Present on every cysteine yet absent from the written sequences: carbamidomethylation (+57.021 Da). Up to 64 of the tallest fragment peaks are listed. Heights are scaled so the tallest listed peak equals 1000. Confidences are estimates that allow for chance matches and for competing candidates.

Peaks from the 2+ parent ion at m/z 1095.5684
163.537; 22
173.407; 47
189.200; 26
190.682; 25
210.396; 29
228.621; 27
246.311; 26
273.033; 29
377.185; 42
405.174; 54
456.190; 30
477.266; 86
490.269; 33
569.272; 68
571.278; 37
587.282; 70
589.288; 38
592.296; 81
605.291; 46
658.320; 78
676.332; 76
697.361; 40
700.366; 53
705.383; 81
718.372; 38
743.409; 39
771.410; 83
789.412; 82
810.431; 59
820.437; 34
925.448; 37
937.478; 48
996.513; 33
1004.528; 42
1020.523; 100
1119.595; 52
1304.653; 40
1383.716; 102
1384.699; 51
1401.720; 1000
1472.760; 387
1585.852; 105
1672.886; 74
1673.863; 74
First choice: unidentified
Observed mass: 2189.122 Da

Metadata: The sample material stems from Ferrimicrobium acidiphilum DSM 19497. Sample conditions: strain: DSM 19497; material: cells. The protease used was trypsin. The mass spectrometer used was Orbitrap Fusion, with HCD as the fragmentation method.